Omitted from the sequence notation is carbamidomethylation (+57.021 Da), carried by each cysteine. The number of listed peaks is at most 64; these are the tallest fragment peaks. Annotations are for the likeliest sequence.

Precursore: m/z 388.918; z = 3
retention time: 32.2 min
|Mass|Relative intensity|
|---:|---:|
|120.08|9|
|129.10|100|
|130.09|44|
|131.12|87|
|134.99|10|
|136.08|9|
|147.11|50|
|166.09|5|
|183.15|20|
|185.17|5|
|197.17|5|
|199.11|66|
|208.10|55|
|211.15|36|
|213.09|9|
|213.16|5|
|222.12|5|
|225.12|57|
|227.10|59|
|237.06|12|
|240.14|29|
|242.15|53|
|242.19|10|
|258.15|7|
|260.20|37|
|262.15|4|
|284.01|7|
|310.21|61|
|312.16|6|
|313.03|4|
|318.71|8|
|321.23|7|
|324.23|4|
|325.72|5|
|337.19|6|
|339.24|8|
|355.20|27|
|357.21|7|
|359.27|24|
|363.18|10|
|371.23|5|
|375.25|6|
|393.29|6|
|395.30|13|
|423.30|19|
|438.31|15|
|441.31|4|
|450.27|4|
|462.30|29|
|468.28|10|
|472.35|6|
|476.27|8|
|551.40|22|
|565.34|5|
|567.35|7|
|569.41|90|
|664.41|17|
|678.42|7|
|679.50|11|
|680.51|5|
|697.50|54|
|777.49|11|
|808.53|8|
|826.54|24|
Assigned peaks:
- 147.11: y1 +K
- 260.20: y2 +L
- 359.27: y3 +V
- 472.35: y4 +I
- 569.41: y5 +P
- 697.50: y6 +K
- 826.54: y7 +E
- 462.30: y8^2 +P
- 242.15: b2 +LQ
- 129.10: y1-H2O
- 130.09: y1-NH3
- 242.19: y2-H2O
- 808.53: y7-H2O
- 225.12: b2-NH3
- 310.21: int PIV
- 337.19: int PEK-H2O
- 339.24: int KPI
- 355.20: int PEK
- 423.30: int PIVL
- 438.31: int KPIV
- 468.28: int EKPI
- 664.41: int PEKPIV
Peptide call: LQPEKPIVLK, probability 99%
Molecular formula: C55H97N13O14
Calculated mass: 1163.7278 Da
Matched intensity: 55%
Bond coverage: 8 of 9

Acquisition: The material is from Homo sapiens. The peptide ions were fragmented by HCD.